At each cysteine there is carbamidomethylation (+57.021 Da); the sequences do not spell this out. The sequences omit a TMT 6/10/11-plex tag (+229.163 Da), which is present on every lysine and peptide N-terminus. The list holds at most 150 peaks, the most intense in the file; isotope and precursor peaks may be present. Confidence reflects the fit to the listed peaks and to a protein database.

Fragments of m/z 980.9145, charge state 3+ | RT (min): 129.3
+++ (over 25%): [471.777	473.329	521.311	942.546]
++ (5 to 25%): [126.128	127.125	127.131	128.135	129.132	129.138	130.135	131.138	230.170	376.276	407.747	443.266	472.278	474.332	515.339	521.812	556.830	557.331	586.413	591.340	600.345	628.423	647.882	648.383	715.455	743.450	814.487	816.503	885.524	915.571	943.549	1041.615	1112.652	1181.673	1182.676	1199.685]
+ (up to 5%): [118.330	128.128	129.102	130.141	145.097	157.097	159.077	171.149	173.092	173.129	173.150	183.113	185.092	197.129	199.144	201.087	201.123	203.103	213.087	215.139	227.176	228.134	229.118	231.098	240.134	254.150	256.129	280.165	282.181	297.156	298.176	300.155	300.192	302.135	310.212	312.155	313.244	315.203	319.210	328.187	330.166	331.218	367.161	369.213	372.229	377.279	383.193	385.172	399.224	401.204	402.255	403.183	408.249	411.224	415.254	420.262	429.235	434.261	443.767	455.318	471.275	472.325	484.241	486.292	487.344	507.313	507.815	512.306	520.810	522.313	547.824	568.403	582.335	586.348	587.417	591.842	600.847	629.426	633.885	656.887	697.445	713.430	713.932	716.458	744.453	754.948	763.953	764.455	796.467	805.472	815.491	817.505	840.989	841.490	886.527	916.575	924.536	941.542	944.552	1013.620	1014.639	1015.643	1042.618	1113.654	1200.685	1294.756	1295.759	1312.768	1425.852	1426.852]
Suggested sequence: TALLDAAGVASLLTTAEVVVTEIPK [99%]
Modifications: only the fixed ones
Mass error: +0.6 ppm
Share of listed intensity explained: 69%
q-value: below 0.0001
Source protein: 60 kDa heat shock protein, mitochondrial (HSPD1, P10809)
Protein positions: 527-551
Labelled peaks: y1 at 376.276 | y2 at 473.329 | y3 at 586.413 | y4 at 715.455 | y5 at 816.503 | y6 at 915.571 | y7 at 1014.639 | b1 at 331.218 | b2 at 402.255 | b3 at 515.339 | b4 at 628.423 | b5 at 743.450 | b6 at 814.487 | b7 at 885.524 | b8 at 942.546 | b9 at 1041.615 | b10 at 1112.652 | b11 at 1199.685 | b12 at 1312.768 | b13 at 1425.852 | y2-H2O at 455.318 | y3-H2O at 568.403 | y4-H2O at 697.445 | b8-H2O at 924.536 | b11-H2O at 1181.673 | b12-H2O at 1294.756 | a3 at 487.344 | a9 at 1013.620 | int(GV-CO) at 129.102 | int(TA-CO) at 145.097 | int(GV) at 157.097 | int(AS) at 159.077 | int(VV-CO) at 171.149 | int(TA) at 173.092 | int(SL-CO) at 173.129 | int(SL-H2O) at 183.113 | int(TT-H2O) at 185.092 | int(LT-H2O) at 197.129 | int(VV) at 199.144 | int(AE) at 201.087 | int(SL) at 201.123 | int(TT) at 203.103 | int(TE-H2O) at 213.087 | int(LT) at 215.139 | int(LL) at 227.176 | int(AGV) at 228.134 | int(LD) at 229.118 | int(TE) at 231.098 | int(VVT-H2O) at 282.181 | int(LDA) at 300.155 | int(VVT) at 300.192 | int(TAE) at 302.135 | int(VTE-H2O) at 312.155 | int(EVV) at 328.187 | int(VTE) at 330.166 | int(AEVV) at 399.224 | int(TAEV) at 401.204 | int(TTAE) at 403.183 | int(SLLT) at 415.254 | int(VVTE) at 429.235 | cleaved tag at 230.170 | reporter at 126.128 | reporter at 127.125 | reporter at 127.131 | reporter at 128.128 | reporter at 128.135 | reporter at 129.132 | reporter at 129.138 | reporter at 130.135 | reporter at 130.141 | reporter at 131.138 | y1 M+1 at 377.279 | y2 M+1 at 474.332 | y3 M+1 at 587.417 | b4 M+1 at 629.426 | y4 M+1 at 716.458 | b5 M+1 at 744.453 | b6 M+1 at 815.491 | y5 M+1 at 817.505 | b7 M+1 at 886.527 | y6 M+1 at 916.575 | b8 M+1 at 943.549 | b8 M+2 at 944.552 | y7 M+1 at 1015.643 | b9 M+1 at 1042.618 | b10 M+1 at 1113.654 | b11-H2O M+1 at 1182.676 | b11 M+1 at 1200.685 | b12-H2O M+1 at 1295.759 | b13 M+1 at 1426.852

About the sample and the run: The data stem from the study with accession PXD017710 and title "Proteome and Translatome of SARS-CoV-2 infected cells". Species sampled: Homo sapiens. Conditions of this sample: run type: fraction series; material: cells; fraction: 7. Digest: trypsin. Spectra were recorded on Q Exactive HF using HCD fragmentation.